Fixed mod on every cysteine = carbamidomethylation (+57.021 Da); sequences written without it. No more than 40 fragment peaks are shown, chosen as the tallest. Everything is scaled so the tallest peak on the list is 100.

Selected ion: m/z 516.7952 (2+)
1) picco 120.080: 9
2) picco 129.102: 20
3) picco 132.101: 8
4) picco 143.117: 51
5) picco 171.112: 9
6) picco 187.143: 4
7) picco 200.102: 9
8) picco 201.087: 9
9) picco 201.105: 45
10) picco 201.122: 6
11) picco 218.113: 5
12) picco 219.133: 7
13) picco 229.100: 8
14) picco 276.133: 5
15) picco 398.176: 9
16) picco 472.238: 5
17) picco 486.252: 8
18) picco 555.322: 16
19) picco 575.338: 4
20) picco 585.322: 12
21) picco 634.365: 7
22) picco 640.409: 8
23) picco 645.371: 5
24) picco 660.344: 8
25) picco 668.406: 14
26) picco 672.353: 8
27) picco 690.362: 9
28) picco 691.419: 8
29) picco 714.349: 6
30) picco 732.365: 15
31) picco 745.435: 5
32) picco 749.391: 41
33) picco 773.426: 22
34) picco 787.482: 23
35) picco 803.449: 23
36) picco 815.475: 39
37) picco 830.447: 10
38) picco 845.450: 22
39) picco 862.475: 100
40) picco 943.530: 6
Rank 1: GIIDRIFQA
Conf.: 0.99
Modified residues: none
Formula: C47H77N13O13
Precursor mass error: -0.5 ppm
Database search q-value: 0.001
Ions assigned: y2 218.113, y5 634.365, y6 749.391, y7 862.475, b2 171.112, b5 555.322, b6 668.406, b7 815.475, b8 943.530, y2-H2O 200.102, y2-NH3 201.087, y6-NH3 732.365, y7-NH3 845.450, a2 143.117, a6 640.409, a7 787.482, int. FQ 276.133, immonium F 120.080

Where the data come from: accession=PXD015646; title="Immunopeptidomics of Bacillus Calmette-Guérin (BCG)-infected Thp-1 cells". Sample details: organism: Homo sapiens infected with Mycobacterium bovis BCG; strain: THP-1; material: macrophage-like cells (PMA-differentiated); treatment: infection with BCG-GFP; extract: HLA class I-bound peptides (W6/32 immunoprecipitation); fraction: pooled odd HPLC fractions. The samples were not digested with a protease. Instrument for these spectra: Orbitrap Fusion Lumos.